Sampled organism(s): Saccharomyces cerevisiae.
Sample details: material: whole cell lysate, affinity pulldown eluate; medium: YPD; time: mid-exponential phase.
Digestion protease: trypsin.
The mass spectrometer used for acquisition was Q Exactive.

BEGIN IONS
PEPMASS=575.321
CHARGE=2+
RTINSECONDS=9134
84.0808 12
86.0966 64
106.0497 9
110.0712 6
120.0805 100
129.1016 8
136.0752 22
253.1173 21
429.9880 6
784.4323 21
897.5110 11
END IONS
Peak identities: y1 +S at 106.0497 | y2 +F at 253.1173 | b6 at 784.4323 | b7 +I at 897.5110 | imm. K-NH3 at 84.0808 | imm. L/I at 86.0966 | imm. F at 120.0805
Candidate peptides:
  KLIWNEIFS [90%]
Source protein: Mitogen-activated protein kinase FUS3 (FUS3, P16892); Protein positions: 345-353; Taxon: Saccharomyces cerevisiae; Measured neutral mass: 1148.627 Da